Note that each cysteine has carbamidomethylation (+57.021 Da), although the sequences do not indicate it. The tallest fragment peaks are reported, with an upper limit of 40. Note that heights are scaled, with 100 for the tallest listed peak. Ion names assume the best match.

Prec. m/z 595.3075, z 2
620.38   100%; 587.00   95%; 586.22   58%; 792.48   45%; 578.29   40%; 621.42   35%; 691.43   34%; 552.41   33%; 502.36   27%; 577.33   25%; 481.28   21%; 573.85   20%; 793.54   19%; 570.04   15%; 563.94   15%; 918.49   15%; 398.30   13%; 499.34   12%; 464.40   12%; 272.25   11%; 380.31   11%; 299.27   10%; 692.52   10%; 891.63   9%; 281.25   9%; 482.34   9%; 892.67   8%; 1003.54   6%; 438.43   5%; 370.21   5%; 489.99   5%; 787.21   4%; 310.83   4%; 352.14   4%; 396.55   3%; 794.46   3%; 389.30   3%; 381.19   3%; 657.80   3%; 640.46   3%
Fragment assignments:
y2 +PR 272.25
y6 620.38
y6 2+ 310.83
y7 +A 691.43
y8 +T 792.48
y9 +V 891.63
y10 2+ +S 489.99
b3 +(+26)-QGS 299.27
b4 +V 398.30
b5 +T 499.34
b10 918.49
b3-H2O 281.25
b4-H2O 380.31
b5-H2O 481.28
b6-H2O 552.41
a4 370.21
parent-H2O 2+ 586.22
y6 13C 621.42
y7 13C 692.52
y8 13C 793.54
Match: (+26)-QGSVTAPGGHPR (fairly confident, 90%)
Modified residues: an acetaldehyde adduct on the N-terminus | Calculated mass: 1188.6000 Da | Backbone bonds with an ion: 6 of 11 | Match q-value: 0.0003 | Source protein: Protein PRRC2A (PRRC2A, P48634) | Location: 1487-1498

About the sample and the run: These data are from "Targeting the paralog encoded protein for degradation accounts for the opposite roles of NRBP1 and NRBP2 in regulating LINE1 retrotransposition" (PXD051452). Sample species: Homo sapiens. For digestion, trypsin was used. Fragments were measured at unit resolution, so match them within 0.5 m/z.